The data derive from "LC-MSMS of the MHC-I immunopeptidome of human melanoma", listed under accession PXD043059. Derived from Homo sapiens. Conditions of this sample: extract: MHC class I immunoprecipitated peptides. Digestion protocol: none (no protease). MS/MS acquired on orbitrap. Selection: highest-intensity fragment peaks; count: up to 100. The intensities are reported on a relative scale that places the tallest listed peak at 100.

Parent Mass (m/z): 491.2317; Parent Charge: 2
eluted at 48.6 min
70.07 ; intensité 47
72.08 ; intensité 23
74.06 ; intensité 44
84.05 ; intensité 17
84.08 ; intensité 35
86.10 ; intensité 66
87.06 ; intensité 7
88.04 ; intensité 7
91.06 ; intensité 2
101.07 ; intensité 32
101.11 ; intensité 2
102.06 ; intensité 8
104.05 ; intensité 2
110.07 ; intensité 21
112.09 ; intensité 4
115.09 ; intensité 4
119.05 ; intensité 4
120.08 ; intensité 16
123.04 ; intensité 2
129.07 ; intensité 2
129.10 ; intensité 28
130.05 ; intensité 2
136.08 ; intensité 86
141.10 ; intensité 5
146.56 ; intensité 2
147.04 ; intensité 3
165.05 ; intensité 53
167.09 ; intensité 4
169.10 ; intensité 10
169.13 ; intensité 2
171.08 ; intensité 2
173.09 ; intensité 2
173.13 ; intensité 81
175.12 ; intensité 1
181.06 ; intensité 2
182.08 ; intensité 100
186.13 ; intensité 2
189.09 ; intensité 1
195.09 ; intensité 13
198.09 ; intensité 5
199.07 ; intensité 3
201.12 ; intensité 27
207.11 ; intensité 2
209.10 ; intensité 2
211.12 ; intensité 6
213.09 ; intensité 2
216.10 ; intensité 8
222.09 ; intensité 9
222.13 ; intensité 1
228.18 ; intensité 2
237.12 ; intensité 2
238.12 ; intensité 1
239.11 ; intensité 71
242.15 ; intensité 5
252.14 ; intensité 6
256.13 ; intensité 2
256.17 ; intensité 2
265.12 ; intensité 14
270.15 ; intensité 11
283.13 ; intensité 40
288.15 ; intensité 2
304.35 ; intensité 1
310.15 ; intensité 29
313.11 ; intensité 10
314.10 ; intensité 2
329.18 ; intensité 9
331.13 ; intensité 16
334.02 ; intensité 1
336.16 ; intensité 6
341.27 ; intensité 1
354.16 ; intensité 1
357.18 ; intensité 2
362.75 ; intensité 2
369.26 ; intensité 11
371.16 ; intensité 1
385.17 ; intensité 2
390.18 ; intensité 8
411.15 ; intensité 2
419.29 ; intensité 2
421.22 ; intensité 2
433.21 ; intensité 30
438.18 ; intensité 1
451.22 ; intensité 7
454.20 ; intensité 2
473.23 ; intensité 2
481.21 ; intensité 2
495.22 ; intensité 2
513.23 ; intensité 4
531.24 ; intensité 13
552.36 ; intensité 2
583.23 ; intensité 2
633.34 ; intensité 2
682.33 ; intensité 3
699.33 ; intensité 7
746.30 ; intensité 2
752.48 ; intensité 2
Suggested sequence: SLQSDPATY [99%]
Modifications: none; Elemental formula: C42H64N10O17; Precursor mass error: +3.8 ppm; Bonds covered: 6 of 8; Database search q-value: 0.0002; Protein match: BSD domain-containing protein 1 (BSDC1, Q9NW68); Residues: 124-132; Organism: Homo sapiens; Measured neutral mass: 980.449 Da; Order not shown by the fragments: S1-L2, S4-D5
Interpreted peaks: 182.08 y1+, 283.13 y2+, 354.16 y3+, 451.22 y4+, 201.12 b2+, 329.18 b3+, 531.24 b5+, 699.33 b7+, 265.12 y2-H2O+, 336.16 y3-H2O+, 433.21 y4-H2O+, 513.23 b5-H2O+, 173.13 a2+, 141.10 internal PA-CO, 169.10 internal PA, 173.09 internal AT, 198.09 internal QS-H2O, 213.09 internal DP, 216.10 internal QS, 242.15 internal LQ, 252.14 internal PAT-H2O, 270.15 internal PAT, 313.11 internal QSD-H2O, 331.13 internal QSD, 371.16 internal SDPA, 385.17 internal DPAT, 70.07 P immonium, 74.06 T immonium, 84.05 Q-NH3 immonium, 86.10 L/I immonium, 88.04 D immonium, 101.07 Q immonium, 136.08 Y immonium